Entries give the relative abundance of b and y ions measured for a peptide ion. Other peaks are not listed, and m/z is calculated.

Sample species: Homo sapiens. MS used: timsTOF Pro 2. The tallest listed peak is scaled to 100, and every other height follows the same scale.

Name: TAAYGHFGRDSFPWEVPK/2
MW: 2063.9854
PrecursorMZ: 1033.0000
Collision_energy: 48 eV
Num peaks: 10
343.2340 42 y3
472.2766 68 y4
658.3559 100 y5
755.4086 71 y6
989.5091 71 y8
1076.4908 92 b10
1104.5360 12 y9
1310.5913 75 b12
1317.6586 52 y11
1593.7234 51 b14

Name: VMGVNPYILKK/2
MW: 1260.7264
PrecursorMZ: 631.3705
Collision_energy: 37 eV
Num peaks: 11
231.1162 72 b2
288.1376 60 b3
501.2490 51 b5
501.3759 100 y4
664.4392 42 y5
761.4920 31 y6
875.5349 50 y7
974.6033 63 y8
987.5332 63 b9
1031.6248 61 y9
1162.6653 65 y10

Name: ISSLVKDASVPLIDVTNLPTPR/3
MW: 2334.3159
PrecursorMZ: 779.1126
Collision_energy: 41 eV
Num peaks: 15
470.2722 97 y4
563.3168 66 y10²⁺
583.3562 32 y5
605.8557 51 b12²⁺
628.4028 46 b6
668.3852 59 y12²⁺
697.3992 100 y6
798.4468 7 y7
819.9693 65 b16²⁺
897.5153 34 y8
901.4989 36 b9
1000.5673 34 b10
1012.5422 76 y9
1125.6262 34 y10
1335.7631 21 y12

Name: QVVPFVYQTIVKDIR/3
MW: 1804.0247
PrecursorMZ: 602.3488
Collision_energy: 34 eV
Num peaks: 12
327.2027 53 b3
531.3250 70 y4
568.3271 75 y9²⁺
630.3933 81 y5
670.3923 39 b6
739.9219 100 y12²⁺
743.4774 30 y6
789.4561 66 y13²⁺
844.5251 75 y7
972.5837 71 y8
1135.6470 31 y9
1381.7838 27 y11

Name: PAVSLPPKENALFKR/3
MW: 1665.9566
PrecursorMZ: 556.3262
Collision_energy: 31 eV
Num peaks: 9
450.2823 100 y3
563.3664 32 y4
600.3484 55 y10²⁺
748.4464 21 y6
749.9407 30 y13²⁺
785.4592 17 y14²⁺
877.4890 18 y7
1102.6367 4 y9
1199.6896 27 y10

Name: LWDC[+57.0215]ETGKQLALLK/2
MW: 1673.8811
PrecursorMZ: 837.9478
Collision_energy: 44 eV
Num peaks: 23
260.1969 25 y2
300.1707 95 b2
373.2809 46 y3
415.1976 63 b3
444.3181 64 y4
557.4021 100 y5
575.2283 49 b4
685.4607 43 y6
704.2708 42 b5
805.3185 42 b6
813.5557 36 y7
870.5771 86 y8
971.6248 60 y9
990.4349 46 b8
1100.6674 61 y10
1118.4935 46 b9
1231.5776 59 b10
1260.6980 49 y11
1302.6147 39 b11
1375.7250 47 y12
1415.6987 38 b12
1528.7828 53 b13
1561.8043 12 y13

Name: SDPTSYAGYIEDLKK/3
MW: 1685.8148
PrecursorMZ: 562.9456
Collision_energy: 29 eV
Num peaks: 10
503.3188 100 y4
632.3614 38 y5
694.3588 47 y12²⁺
722.2991 38 b7
742.8852 52 y13²⁺
745.4454 77 y6
800.3987 51 y14²⁺
965.5302 46 y8
1036.5674 32 y9
1286.6627 13 y11

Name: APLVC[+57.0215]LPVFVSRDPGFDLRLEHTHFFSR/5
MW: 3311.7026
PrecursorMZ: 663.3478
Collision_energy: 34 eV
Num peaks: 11
282.1812 80 b3
381.2496 28 b4
409.2194 73 y3
556.2878 59 y4
721.8862 59 y11²⁺
751.4171 34 b7
794.3944 56 y6
852.9339 56 y13²⁺
881.4446 100 y14²⁺
929.9710 72 y15²⁺
992.5217 7 b18²⁺

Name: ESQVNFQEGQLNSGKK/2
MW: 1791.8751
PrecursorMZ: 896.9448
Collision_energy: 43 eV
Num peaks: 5
533.3042 55 y5
831.4683 100 y8
962.4214 79 b8
1349.6808 33 y12
1448.7493 36 y13

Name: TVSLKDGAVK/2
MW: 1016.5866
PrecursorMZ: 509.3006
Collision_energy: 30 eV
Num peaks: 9
201.1234 33 b2
489.2668 29 y5
617.3617 22 y6
644.3614 35 b6
730.4457 16 y7
772.4199 16 b8
817.4778 100 y8
871.4883 40 b9
916.5462 24 y9

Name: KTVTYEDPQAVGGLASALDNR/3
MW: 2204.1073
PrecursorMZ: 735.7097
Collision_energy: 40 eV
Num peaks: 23
289.1619 57 y2
329.2183 51 b3
404.1888 66 y3
467.7295 73 b8²⁺
517.2729 41 y4
531.7587 60 b9²⁺
567.2773 58 b10²⁺
588.3100 44 y5
593.3293 43 b5
675.3420 100 y6
722.3719 65 b6
746.3792 89 y7
837.3989 53 b7
859.4632 50 y8
901.4702 60 b18²⁺
916.4847 20 y9
973.5062 19 y10
1062.5103 22 b9
1072.5746 29 y11
1133.5474 45 b10
1143.6117 9 y12
1232.6157 20 b11
1346.6587 34 b13

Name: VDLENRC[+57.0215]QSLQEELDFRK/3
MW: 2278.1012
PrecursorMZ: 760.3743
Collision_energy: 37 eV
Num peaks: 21
450.2823 18 y3
457.2293 61 b4
551.7509 91 b9²⁺
565.3093 76 y4
589.3142 100 y9²⁺
608.2930 73 b10²⁺
672.3223 62 b11²⁺
678.3933 43 y5
736.8436 69 b12²⁺
801.3649 58 b13²⁺
807.4359 49 y6
911.9468 54 y14²⁺
936.4785 82 y7
976.4681 62 y15²⁺
1015.4626 40 b8
1064.5371 51 y8
1067.0051 46 b17²⁺
1090.5237 49 y17²⁺
1102.4946 88 b9
1343.6372 39 b11
1472.6798 16 b12